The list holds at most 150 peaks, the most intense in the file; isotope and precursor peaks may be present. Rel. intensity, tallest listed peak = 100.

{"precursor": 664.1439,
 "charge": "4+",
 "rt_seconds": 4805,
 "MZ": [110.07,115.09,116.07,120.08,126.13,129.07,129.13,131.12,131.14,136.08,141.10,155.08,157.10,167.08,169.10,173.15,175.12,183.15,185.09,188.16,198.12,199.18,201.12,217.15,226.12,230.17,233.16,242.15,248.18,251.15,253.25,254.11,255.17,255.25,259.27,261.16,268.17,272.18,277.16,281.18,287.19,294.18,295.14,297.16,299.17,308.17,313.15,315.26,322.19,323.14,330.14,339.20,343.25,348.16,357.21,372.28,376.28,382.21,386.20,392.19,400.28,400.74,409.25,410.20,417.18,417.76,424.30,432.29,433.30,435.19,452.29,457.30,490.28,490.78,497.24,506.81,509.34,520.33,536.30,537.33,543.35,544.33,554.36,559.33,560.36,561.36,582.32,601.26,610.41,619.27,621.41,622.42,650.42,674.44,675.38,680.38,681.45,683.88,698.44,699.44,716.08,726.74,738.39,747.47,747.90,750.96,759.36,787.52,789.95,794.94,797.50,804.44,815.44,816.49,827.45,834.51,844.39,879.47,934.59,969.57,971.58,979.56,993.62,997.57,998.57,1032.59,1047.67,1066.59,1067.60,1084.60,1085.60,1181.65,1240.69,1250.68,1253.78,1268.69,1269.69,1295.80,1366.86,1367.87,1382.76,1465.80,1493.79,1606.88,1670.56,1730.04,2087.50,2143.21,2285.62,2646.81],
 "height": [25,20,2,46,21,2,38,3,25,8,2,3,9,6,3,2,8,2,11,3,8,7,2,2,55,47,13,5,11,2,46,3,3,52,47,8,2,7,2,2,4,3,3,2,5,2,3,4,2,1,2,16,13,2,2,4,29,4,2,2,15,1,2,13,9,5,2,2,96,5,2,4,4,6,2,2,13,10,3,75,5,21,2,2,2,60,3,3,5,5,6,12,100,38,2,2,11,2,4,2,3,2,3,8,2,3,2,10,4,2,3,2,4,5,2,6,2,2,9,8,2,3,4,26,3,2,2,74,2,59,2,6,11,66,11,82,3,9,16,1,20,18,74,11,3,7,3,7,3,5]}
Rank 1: [TMT6plex]-GLHLPSYSPSPQLIFIIQGK[TMT6plex]
Posterior probability: 0.99
Elemental formula: C120[13C]8H203N27[15N]2O31
Precursor error: +2.1 ppm
Cleavages seen: 18 of 19
Specificity: one end was not made by the enzyme
Residues whose order the peaks leave open: P11-Q12
Fragment matches: 110.07 -> Imm-H, 120.08 -> Imm-F, 126.13 -> tag reporter, 129.13 -> tag reporter, 131.14 -> tag reporter, 136.08 -> Imm-Y, 157.10 -> internal PS-CO, 167.08 -> internal PS-H2O, 185.09 -> internal PS, 198.12 -> internal PQ-CO, 217.15 -> y2++, 226.12 -> internal PQ, 230.17 -> intact tag, 233.16 -> internal IF-CO, 242.15 -> internal QL, 251.15 -> internal LH, 261.16 -> internal IF, 281.18 -> y3++, 287.19 -> b1+, 295.14 -> internal SPQ-H2O, 299.17 -> internal IQG, 313.15 -> internal SPQ, 330.14 -> internal PSY-H2O, 339.20 -> internal PQL, 348.16 -> internal PSY, 372.28 -> a2+, 376.28 -> y1+, 400.28 -> b2+, 410.20 -> internal PSPQ, 417.76 -> b6++, 433.30 -> y2+, 435.19 -> internal PSYS, 452.29 -> internal PQLI, 490.28 -> b7-H2O++, 509.34 -> a3+, 537.33 -> b3+, 543.35 -> y3-H2O+, 544.33 -> y3-NH3+, 561.36 -> y3+, 582.32 -> b9-H2O++, 619.27 -> internal PSYSPS, 622.42 -> a4+, 650.42 -> b4+, 674.44 -> y4+, 738.39 -> b12-H2O++, 747.47 -> b5+, 787.52 -> y5+, 794.94 -> b13-H2O++, 816.49 -> b6-H2O+, 834.51 -> b6+, 934.59 -> y6+, 969.57 -> a7+, 979.56 -> b7-H2O+, 997.57 -> b7+, 998.57 -> b7+ 13C, 1047.67 -> y7+, 1066.59 -> b8-H2O+, 1067.60 -> b8-H2O+ 13C, 1084.60 -> b8+, 1085.60 -> b8+ 13C, 1181.65 -> b9+, 1240.69 -> a10+, 1250.68 -> b10-H2O+, 1268.69 -> b10+, 1269.69 -> b10+ 13C, 1465.80 -> a12+, 1493.79 -> b12+, 1606.88 -> b13+

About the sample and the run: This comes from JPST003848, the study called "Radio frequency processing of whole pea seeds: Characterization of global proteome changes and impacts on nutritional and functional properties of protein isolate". Species of origin: Lathyrus oleraceus subsp. oleraceus. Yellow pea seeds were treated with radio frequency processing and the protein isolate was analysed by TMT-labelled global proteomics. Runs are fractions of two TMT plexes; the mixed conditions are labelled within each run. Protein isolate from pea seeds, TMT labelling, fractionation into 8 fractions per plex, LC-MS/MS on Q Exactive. Sample details: material: seed protein isolate. Protease for the digest: trypsin. These spectra were measured on Q Exactive.